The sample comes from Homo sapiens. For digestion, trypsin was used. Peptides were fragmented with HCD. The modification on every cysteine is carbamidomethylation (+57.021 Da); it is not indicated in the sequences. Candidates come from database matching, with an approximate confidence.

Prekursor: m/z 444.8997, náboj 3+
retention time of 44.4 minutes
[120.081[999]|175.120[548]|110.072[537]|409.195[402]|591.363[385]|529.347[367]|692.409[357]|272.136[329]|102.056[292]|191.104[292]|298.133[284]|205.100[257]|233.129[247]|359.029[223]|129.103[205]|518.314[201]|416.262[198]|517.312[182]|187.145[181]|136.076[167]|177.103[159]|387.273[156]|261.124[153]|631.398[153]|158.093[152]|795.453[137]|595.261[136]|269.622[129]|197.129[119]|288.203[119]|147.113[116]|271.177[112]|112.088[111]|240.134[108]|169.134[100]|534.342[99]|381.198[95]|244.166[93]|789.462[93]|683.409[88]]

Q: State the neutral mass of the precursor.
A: Using (m/z − 1.00728) × 3, the mass is 1331.677 Da.

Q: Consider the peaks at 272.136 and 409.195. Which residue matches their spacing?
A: The peaks are 137.059 apart, matching histidine (H) with residue mass 137.059.

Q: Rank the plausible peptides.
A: RDHEGFGFVLR, 0.99

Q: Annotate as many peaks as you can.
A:
ion	m/z
imm. E	102.056
imm. H	110.072
imm. R-NH3	112.088
imm. F	120.081
y1-NH3	158.093
y1	175.120
b3²⁺	205.100
b4²⁺	269.622
y2-NH3	271.177
b2	272.136
y2	288.203
b5²⁺	298.133
a3	381.198
y3	387.273
b3	409.195
y4-NH3	517.312
y4	534.342
y5	591.363
b5	595.261
y7	795.453

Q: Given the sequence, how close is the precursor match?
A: The theoretical value, m/z 444.8984, yields a relative error of +2.8 ppm.

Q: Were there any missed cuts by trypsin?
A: 1 found, after R1.

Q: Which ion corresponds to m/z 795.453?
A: That's y7 at m/z 795.453, in other words the last 7 residues (GFGFVLR), charge 1+.

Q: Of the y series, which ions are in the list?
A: y1, y2, y3, y4, y5 and y7.